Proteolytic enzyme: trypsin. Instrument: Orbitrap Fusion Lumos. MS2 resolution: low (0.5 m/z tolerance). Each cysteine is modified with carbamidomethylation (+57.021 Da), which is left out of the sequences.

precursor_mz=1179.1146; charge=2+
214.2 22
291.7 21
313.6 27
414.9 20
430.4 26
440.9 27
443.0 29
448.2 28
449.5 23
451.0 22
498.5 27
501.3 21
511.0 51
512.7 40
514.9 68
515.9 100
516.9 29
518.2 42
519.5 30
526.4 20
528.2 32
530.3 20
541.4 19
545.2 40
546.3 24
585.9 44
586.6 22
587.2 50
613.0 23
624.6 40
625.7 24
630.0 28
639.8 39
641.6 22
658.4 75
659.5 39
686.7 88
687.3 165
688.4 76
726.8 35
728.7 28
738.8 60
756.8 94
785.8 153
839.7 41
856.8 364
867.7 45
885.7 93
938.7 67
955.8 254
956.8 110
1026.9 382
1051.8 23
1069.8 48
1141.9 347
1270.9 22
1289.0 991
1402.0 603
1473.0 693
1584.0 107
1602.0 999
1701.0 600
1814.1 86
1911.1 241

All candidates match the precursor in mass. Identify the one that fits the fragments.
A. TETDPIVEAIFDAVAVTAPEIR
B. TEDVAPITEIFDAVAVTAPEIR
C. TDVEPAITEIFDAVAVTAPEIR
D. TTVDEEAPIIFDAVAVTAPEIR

It is A, TETDPIVEAIFDAVAVTAPEIR. The matched b and y ions number 16 for A, 13 for B, 12 for C and 11 for D.

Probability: 0.99
Peak identities:
* 1602.0 = y15+
* 1289.0 = y12+
* 1473.0 = y14+
* 1402.0 = y13+
* 1701.0 = y16+
* 1026.9 = y10+
* 856.8 = y8+
* 1141.9 = y11+
* 955.8 = y9+
* 1911.1 = y18+
* 785.8 = y7+
* 1584.0 = y15-H2O+
* 756.8 = b7+
* 885.7 = b8+
* 686.7 = y6+
* 1814.1 = y17+
* 1069.8 = b10+
* 867.7 = b8-H2O+
* 839.7 = y8-NH3+
* 728.7 = a7+
* 430.4 = b4-NH3+
* 1051.8 = b10-H2O+
* 1270.9 = y12-H2O+
* 526.4 = b5-H2O+